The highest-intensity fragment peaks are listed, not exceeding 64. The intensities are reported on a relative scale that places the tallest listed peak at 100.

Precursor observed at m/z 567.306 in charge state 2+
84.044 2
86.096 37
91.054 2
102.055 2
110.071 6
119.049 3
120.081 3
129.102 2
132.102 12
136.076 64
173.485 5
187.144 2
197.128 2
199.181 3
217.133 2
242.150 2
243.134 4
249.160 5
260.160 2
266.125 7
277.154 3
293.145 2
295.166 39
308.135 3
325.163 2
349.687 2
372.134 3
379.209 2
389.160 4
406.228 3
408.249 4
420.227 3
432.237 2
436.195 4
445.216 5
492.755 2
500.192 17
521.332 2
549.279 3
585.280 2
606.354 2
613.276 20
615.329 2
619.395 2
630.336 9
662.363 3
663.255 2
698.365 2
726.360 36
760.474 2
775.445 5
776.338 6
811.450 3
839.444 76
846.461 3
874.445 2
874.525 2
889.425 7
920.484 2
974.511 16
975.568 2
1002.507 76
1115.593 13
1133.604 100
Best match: SM(ox)HQILLYL, probability 99%
Mods: oxidation on M2
Formula: C52H84N12O14S
Matched intensity: 83%
Backbone bonds with an ion: 6 of 8
Taxon: Homo sapiens
Observed mass: 1132.597 Da
Stretches of unproven order: S1-H3
Fragment matches: 84.044 (Q-NH3 immonium) | 86.096 (L/I immonium) | 110.071 (H immonium) | 132.102 (y1) | 136.076 (Y immonium) | 242.150 (QI internal) | 266.125 (HQ internal) | 277.154 (y2-H2O) | 295.166 (y2) | 308.135 (b3-CH4SO) | 372.134 (b3) | 379.209 (HQI internal) | 408.249 (y3) | 420.227 (b7++) | 436.195 (b4-CH4SO) | 492.755 (b8-H2O++) | 500.192 (b4) | 521.332 (y4) | 549.279 (b5-CH4SO) | 585.280 (a5) | 613.276 (b5) | 662.363 (b6-CH4SO) | 698.365 (a6) | 726.360 (b6) | 775.445 (b7-CH4SO) | 811.450 (a7) | 839.444 (b7) | 974.511 (a8) | 1002.507 (b8) | 1133.604 (parent)

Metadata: Taxonomy: Homo sapiens. Protease treatment was omitted before the peptides were measured. Recorded on Orbitrap Fusion.